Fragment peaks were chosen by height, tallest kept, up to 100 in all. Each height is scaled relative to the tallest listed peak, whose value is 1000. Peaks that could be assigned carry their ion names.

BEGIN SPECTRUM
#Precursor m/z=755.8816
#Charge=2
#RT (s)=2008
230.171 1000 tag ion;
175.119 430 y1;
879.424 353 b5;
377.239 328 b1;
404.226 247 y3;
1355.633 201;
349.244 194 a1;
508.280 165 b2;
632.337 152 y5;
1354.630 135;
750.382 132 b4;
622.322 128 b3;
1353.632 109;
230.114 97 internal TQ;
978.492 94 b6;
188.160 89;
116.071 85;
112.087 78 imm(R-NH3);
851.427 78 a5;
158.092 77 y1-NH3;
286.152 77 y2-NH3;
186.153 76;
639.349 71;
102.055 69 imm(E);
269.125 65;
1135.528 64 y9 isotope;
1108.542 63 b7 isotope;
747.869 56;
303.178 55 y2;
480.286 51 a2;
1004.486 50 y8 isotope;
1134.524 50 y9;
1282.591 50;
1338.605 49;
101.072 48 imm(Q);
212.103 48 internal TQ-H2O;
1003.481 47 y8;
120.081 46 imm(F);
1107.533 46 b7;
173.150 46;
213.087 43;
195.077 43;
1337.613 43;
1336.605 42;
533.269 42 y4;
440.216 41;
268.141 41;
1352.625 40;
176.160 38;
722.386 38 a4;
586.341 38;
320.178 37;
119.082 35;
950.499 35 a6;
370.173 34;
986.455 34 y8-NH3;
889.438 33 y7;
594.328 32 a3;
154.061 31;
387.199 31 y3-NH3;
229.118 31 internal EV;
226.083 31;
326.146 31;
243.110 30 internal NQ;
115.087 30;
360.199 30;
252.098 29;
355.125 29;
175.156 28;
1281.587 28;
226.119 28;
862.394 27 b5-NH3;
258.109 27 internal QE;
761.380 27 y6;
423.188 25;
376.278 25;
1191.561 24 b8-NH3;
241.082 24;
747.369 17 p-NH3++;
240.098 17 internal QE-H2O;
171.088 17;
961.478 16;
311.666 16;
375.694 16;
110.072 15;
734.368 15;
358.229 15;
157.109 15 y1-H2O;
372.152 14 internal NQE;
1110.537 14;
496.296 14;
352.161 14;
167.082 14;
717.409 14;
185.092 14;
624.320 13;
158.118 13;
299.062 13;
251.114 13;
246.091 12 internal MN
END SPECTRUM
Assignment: (+229.16)-FMNQEVETQR
Chance of being right: 0.99
Alternatives: nothing close
Modified residues: a TMT 6/10/11-plex tag on the N-terminus; Formula: C61[13C]4H104N17[15N]O21S; Calculated mass: 1509.7449 Da; Share of listed intensity explained: 69%; Backbone bonds with an ion: 9 of 9; Measured neutral mass: 1509.749 Da

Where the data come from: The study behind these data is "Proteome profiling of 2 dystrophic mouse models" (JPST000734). The sample is from Mus musculus. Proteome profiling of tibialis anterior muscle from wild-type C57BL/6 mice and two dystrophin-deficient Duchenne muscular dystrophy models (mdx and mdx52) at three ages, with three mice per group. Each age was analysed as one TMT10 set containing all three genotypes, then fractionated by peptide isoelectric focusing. Sample conditions: strain: C57BL/6 background; material: tibialis anterior muscle; health: mixed: healthy and Duchenne muscular dystrophy models; time: 16 weeks of age; multiplexed genotypes: wild type, mdx, mdx52 (3 mice each); fraction: IEF fraction 52. Proteins were proteolysed with trypsin. Fragmentation by HCD; spectra measured on Q Exactive.